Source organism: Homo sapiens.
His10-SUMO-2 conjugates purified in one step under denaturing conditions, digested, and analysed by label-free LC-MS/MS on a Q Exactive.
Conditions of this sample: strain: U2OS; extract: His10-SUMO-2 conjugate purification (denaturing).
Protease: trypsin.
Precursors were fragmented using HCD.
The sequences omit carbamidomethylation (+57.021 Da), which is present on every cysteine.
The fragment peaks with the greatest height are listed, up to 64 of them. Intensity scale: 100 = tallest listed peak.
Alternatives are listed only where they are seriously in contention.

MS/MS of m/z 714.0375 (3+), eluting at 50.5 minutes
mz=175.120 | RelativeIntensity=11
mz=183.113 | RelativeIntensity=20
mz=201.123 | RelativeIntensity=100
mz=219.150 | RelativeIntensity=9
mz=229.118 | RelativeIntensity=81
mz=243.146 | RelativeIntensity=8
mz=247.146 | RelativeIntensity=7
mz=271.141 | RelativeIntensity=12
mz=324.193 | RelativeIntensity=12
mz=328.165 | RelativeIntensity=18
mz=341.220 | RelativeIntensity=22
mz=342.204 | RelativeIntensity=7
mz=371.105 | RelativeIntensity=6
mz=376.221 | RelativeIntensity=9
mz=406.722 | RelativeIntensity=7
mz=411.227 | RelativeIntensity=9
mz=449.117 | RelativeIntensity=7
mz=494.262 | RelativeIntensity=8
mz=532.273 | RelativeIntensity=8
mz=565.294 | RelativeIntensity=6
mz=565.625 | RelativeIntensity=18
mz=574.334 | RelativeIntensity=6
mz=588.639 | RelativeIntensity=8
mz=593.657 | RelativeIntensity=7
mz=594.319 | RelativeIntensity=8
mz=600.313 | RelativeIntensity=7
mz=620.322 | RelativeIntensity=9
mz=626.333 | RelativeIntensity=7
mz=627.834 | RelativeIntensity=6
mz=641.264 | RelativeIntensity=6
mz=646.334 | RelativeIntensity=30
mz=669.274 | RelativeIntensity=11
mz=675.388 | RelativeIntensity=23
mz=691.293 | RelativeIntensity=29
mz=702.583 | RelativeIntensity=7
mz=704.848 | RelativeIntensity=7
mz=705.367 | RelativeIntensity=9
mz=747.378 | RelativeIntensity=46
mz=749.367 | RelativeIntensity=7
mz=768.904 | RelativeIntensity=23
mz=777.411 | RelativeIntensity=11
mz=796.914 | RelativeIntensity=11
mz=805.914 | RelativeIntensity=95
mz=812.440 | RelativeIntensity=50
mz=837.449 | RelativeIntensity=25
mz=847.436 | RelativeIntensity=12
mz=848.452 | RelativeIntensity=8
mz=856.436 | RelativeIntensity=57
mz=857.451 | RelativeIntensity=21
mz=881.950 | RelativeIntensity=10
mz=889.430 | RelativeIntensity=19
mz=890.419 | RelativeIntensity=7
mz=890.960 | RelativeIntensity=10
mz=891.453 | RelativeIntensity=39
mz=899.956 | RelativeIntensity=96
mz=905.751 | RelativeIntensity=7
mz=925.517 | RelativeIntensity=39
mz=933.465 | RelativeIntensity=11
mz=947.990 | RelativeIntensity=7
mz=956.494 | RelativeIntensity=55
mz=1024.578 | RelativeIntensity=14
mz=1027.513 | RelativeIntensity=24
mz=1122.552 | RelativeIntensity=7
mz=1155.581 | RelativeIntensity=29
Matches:
* EVLSTGQGNTEVIHTGTLQR - 0.99
PTMs: none | Molecular formula: C89H150N28O33 | Mass error: -0.6 ppm | Backbone bonds with an ion: 12 of 19 | Observed mass: 2139.091 Da | Order not shown by the fragments: E1-V2, Q7-N9, T10-E11, G16-Q19
Marked peaks: [(201.123, "a2"), (899.956, "y17^2+"), (805.914, "y15^2+"), (229.118, "b2"), (856.436, "y16^2+"), (956.494, "y18^2+"), (812.440, "y7"), (891.453, "y17-NH3^2+"), (925.517, "y8"), (768.904, "y14-NH3^2+"), (675.388, "y6"), (1024.578, "y9"), (324.193, "b3-H2O"), (847.436, "y16-H2O^2+"), (175.120, "y1"), (796.914, "y15-H2O^2+"), (777.411, "y14^2+"), (890.960, "y17-H2O^2+"), (411.227, "b4-H2O"), (947.990, "y18-NH3^2+"), (342.204, "b3"), (406.722, "y7^2+"), (627.834, "y11^2+"), (574.334, "y5")]